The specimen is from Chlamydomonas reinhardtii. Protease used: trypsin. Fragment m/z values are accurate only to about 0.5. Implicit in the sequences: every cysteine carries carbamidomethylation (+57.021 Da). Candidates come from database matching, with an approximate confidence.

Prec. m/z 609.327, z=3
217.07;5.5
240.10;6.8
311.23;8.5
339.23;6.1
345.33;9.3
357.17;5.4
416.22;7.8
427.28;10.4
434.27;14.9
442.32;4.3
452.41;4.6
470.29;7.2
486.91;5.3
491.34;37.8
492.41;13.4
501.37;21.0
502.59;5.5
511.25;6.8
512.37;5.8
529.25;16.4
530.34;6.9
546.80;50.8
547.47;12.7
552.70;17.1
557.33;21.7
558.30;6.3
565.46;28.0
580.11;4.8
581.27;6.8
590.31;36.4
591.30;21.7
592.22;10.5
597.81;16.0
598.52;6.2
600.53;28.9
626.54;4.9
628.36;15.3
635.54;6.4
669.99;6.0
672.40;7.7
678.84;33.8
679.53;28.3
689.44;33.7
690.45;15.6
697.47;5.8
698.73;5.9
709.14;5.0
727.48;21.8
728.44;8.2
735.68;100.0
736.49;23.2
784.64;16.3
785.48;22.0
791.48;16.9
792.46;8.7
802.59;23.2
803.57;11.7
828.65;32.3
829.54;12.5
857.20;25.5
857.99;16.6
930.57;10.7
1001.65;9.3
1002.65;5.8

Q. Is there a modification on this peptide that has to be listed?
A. No.

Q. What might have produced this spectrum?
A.
  LGSVLQVQNSKDPDGLR	0.99

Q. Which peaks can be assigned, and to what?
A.
240.10,b_3-H2O
339.23,b_4-H2O
345.33,y_3
357.17,b_4
452.41,b_5-H2O
501.37,y_9++
557.33,y_5
558.30,y_5 iso1
565.46,y_10++
581.27,b_6-NH3
598.52,b_6
635.54,b_12++
672.40,y_6
678.84,y_12++
697.47,b_7
735.68,y_13++
828.65,y_15++
857.20,y_16++
1001.65,y_9
1002.65,y_9 iso1

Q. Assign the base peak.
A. The peak at m/z 735.68 comes from y_13++, that is, the last 13 residues (LQVQNSKDPDGLR), charge 2+.

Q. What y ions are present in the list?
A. y3, y5, y6, y9, y10, y12, y13, y15 and y16.

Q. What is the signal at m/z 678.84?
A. Ion: y_12++. m/z: 678.84. Corresponds to the last 12 residues (QVQNSKDPDGLR), charge 2+.

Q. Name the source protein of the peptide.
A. Uncharacterized protein (CHLRE_09g392692v5, A8J073), residues 104 to 120.